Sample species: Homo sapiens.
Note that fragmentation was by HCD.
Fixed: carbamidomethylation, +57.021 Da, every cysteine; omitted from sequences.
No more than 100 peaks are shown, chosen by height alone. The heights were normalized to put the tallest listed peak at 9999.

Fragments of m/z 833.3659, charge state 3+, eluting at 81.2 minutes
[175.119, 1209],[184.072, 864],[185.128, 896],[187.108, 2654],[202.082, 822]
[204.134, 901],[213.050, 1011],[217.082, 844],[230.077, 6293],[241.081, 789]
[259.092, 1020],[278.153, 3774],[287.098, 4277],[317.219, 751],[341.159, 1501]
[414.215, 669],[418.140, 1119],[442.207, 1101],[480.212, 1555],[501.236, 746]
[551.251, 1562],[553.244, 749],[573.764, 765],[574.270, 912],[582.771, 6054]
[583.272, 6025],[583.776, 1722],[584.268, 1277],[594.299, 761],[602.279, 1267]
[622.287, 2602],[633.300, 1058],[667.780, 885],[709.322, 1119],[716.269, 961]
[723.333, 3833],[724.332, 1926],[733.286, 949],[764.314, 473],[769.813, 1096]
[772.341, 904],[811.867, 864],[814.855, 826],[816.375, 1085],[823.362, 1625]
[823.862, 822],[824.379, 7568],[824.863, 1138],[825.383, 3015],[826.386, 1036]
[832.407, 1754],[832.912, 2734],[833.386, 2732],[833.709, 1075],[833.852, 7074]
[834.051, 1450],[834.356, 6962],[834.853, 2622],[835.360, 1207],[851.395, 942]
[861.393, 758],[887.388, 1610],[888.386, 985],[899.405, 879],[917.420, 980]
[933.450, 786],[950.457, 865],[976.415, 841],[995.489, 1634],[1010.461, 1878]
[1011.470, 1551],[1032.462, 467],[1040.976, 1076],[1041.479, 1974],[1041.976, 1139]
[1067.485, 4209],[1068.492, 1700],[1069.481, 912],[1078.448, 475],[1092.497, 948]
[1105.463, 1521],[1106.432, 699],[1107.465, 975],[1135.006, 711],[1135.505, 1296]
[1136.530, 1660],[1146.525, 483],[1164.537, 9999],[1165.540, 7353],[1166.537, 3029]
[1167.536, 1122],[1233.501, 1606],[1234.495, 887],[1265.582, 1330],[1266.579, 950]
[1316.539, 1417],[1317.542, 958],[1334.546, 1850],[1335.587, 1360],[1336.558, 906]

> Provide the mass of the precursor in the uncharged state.
That works out to 2497.076 Da: (m/z − 1.00728) × 3.

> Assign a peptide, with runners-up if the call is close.
NDGMSEVKDEQTPGWTTAASDMK (99%)

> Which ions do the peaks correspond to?
278.153: y2 | 480.212: y4 | 551.251: y5 | 622.287: y6 | 723.333: y7 | 824.379: y8 | 1010.461: y9 | 1067.485: y10 | 1164.537: y11 | 582.771: y11^2+ | 1265.582: y12 | 633.300: y12^2+ | 1040.976: y19^2+ | 1135.006: y21^2+ | 230.077: b2 | 287.098: b3 | 418.140: b4 | 733.286: b7 | 976.415: b9 | 1233.501: b11 | 1334.546: b12 | 667.780: b12^2+ | 1146.525: y11-18 | 573.764: y11-18^2+ | 1032.462: y19-17^2+ | 213.050: b2-17 | 1316.539: b12-18 | 202.082: a2 | 217.082: internal-SE | 341.159: internal-PGW | 442.207: internal-TPGW | 574.270: y11-18^2+ iso1 | 583.272: y11^2+ iso1 | 583.776: y11^2+ iso2 | 724.332: y7 iso1 | 825.383: y8 iso1 | 826.386: y8 iso2 | 1011.470: y9 iso1 | 1041.479: y19^2+ iso1 | 1041.976: y19^2+ iso2 | 1068.492: y10 iso1 | 1135.505: y21^2+ iso1 | 1165.540: y11 iso1 | 1166.537: y11 iso2 | 1167.536: y11 iso3 | 1234.495: b11 iso1 | 1266.579: y12 iso1 | 1317.542: b12-18 iso1